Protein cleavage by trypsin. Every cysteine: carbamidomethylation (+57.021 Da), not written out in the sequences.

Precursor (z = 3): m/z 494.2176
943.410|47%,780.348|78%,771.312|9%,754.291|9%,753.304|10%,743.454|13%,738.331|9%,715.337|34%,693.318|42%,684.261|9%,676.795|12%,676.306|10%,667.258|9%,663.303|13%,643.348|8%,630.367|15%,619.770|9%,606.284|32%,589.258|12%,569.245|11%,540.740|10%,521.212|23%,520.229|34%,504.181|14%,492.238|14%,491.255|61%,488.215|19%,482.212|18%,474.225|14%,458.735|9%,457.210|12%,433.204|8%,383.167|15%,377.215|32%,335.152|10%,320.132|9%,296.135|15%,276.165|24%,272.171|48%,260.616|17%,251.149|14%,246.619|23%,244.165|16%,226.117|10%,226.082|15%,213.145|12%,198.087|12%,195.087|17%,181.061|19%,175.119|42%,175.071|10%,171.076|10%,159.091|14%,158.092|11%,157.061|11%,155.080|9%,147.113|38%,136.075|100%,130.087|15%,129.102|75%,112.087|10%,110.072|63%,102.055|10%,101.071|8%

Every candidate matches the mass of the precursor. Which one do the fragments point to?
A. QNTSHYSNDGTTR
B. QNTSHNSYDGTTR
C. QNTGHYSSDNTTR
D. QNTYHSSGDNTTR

QNTGHYSSDNTTR, candidate C. b and y ions with a match: 8 for A, 7 for B, 12 for C and 9 for D.

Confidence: near certain
Ions assigned:
175.119,y1
276.165,y2
377.215,y3
491.255,y4
606.284,y5
693.318,y6
780.348,y7
943.410,y8
540.740,y9++
569.245,y10++
619.770,y11++
676.795,y12++
158.092,y1-NH3
474.225,y4-NH3
589.258,y5-NH3
226.082,b2-NH3
383.167,b4-H2O
520.229,b5-H2O
521.212,b5-NH3
260.616,b5-H2O++
771.312,b7-NH3
101.071,a1
488.215,precursor-H2O+++
157.061,int SS-H2O
175.071,int SS
195.087,int GH
296.135,int TGH
110.072,immonium H
112.087,immonium R-NH3
136.075,immonium Y